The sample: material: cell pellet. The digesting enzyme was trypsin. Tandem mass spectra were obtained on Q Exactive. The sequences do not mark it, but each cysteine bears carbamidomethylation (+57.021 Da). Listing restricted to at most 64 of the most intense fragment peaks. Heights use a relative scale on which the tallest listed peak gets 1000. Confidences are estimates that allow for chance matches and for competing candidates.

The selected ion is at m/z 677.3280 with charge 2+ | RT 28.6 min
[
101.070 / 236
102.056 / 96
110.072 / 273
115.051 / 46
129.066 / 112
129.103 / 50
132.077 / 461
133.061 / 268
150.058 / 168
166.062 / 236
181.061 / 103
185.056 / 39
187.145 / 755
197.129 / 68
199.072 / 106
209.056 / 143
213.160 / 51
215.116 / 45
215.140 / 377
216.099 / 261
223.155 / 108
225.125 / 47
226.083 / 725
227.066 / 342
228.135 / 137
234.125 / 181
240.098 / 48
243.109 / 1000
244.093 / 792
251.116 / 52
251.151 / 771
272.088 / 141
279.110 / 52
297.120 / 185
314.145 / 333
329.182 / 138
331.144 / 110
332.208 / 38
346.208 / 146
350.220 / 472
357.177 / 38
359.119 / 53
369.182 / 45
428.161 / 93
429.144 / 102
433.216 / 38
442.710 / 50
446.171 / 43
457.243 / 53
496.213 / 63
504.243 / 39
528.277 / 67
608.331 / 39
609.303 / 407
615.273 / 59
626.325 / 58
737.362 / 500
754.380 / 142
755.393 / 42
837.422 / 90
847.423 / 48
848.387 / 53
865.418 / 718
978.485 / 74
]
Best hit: IHVGSDQQINEN
Reliability: high, 99%
Modified residues: none | Precursor mass error: +6.9 ppm | Intensity explained: 40% | Cleavages seen: 6 of 11 | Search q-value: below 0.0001 | Source protein: Uncharacterized protein (FUT82_13820, A0A0B7GT47) | Position in protein: 244-255 | Measured neutral mass: 1352.641 Da
Peak assignments:
244.09: y_2-H2O
251.15: b_2
865.42: b_8
737.36: b_7
350.22: b_3
609.30: b_6
110.07: imm(H)
133.06: y_1
101.07: imm(Q)
223.16: a_2
102.06: imm(E)
837.42: a_8
359.12: y_3-NH3
848.39: b_8-NH3
115.05: y_1-H2O
369.18: b_7^2
332.21: b_3-H2O
357.18: internal-INE
433.22: b_8^2